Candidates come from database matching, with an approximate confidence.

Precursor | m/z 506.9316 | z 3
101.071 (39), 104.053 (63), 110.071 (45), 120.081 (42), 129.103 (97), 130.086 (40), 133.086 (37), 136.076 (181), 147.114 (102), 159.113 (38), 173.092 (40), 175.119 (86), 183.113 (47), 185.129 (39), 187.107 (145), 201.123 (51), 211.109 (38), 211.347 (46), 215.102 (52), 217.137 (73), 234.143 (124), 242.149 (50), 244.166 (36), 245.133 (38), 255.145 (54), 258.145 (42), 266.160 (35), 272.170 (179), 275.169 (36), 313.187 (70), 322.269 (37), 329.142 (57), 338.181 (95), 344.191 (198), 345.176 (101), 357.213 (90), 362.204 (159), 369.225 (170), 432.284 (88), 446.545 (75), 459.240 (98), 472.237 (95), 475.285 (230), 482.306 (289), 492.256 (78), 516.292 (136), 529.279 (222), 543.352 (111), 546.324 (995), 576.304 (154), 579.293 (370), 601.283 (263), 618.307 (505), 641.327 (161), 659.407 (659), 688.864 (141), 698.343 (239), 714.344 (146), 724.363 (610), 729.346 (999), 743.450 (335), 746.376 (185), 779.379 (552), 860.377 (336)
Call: KEVDEQMLAIQSK
Certainty: 99%
Mods: none
Chemical formula: C64H111N17O23S
Monoisotopic mass: 1517.7759 Da
Mass error: -2.0 ppm
Matched intensity: 50%
Backbone bonds with an ion: 11 of 12
Protein: Tubulin beta-3 chain (TUBB3, Q2T9S0)
Location: 324-336
Organism: Bos taurus
Measured neutral mass: 1517.773 Da
Residues whose order the peaks leave open: K1-E2
Ion assignments: imm Q at 101.071, imm M at 104.053, y1-H2O at 129.103, y1-NH3 at 130.086, y1 at 147.114, y3-NH3^2 at 173.092, int(LA) at 185.129, int(VD-CO) at 187.107, int(VD) at 215.102, int(ML-CO) at 217.137, y2 at 234.143, int(IQ) at 242.149, int(ML) at 245.133, b2 at 258.145, int(AIQ) at 313.187, y3-H2O at 344.191, y3-NH3 at 345.176, b3 at 357.213, y3 at 362.204, b4 at 472.237, y4 at 475.285, y5 at 546.324, b10^2 at 579.293, b5 at 601.283, y6 at 659.407, b6 at 729.346, b7 at 860.377

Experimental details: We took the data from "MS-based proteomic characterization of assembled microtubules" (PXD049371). The biological material was derived from Bos taurus. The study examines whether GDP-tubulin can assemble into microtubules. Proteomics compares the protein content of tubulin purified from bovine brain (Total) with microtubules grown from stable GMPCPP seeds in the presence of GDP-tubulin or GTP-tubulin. Conditions of this sample: material: purified brain tubulin; treatment: none (purified tubulin). The digesting enzyme was trypsin. Instrument: Q Exactive HF.